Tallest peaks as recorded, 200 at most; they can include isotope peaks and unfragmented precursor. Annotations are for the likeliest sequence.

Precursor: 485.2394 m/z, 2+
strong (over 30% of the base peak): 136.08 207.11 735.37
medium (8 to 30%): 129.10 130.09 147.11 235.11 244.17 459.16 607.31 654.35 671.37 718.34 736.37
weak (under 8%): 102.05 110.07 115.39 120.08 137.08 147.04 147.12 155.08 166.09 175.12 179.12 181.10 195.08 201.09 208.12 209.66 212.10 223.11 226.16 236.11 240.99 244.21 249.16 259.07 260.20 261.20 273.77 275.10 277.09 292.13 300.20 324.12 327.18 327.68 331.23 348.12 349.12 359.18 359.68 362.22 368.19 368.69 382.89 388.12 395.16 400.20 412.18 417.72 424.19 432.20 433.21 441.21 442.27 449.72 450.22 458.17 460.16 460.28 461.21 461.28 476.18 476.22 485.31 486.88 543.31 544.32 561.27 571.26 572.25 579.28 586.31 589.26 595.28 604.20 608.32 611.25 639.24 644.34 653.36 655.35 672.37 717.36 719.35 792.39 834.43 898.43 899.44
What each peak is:
147.11  y1+
260.20  y2+
331.23  y3+
460.28  y4+
607.31  y5+
735.37  y6+
368.19  y6++
898.43  y7+
449.72  y7++
235.11  b2+
639.24  b5+
129.10  y1-H2O+
130.09  y1-NH3+
442.27  y4-H2O+
543.31  y5-CH4SO+
671.37  y6-CH4SO+
717.36  y6-H2O+
718.34  y6-NH3+
359.18  y6-H2O++
417.72  y7-CH4SO++
441.21  y7-NH3++
207.11  a2+
611.25  a5+
201.09  int. EA
259.07  int. M[Oxidation]E-H2O
277.09  int. M[Oxidation]E
292.13  int. YQ
348.12  int. M[Oxidation]EA
461.21  int. M[Oxidation]EAI
476.18  int. QM[Oxidation]EA
102.05  imm. E
136.08  imm. Y
137.08  imm. Y M+1
208.12  a2+ M+1
236.11  b2+ M+1
261.20  y2+ M+1
349.12  int. M[Oxidation]EA M+1
359.68  y6-H2O++ M+1
368.69  y6++ M+1
450.22  y7++ M+1
461.28  y4+ M+1
544.32  y5-CH4SO+ M+1
608.32  y5+ M+1
672.37  y6-CH4SO+ M+1
719.35  y6-NH3+ M+1
736.37  y6+ M+1
899.44  y7+ M+1
Sequences that fit:
1. AYQM[Oxidation]EAIK	firm, 99%
PTMs: oxidation on M4; Chemical formula: C42H68N10O14S; Monoisotopic mass: 968.4637 Da; Error: +0.5 ppm; Intensity explained: 77%; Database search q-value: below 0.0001; Species: Entamoeba histolytica

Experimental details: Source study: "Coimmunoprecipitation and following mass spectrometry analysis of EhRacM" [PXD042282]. This one is from Entamoeba histolytica HM-1:IMSS. Experimental condition: strain: HM-1:IMSS; material: trophozoites; genotype: HA-EhRacM overexpression; treatment: DSP crosslinking; medium: BIS medium; extract: anti-HA co-immunoprecipitation eluate. Protein digestion was performed with trypsin. Acquisition instrument: Orbitrap Fusion Lumos.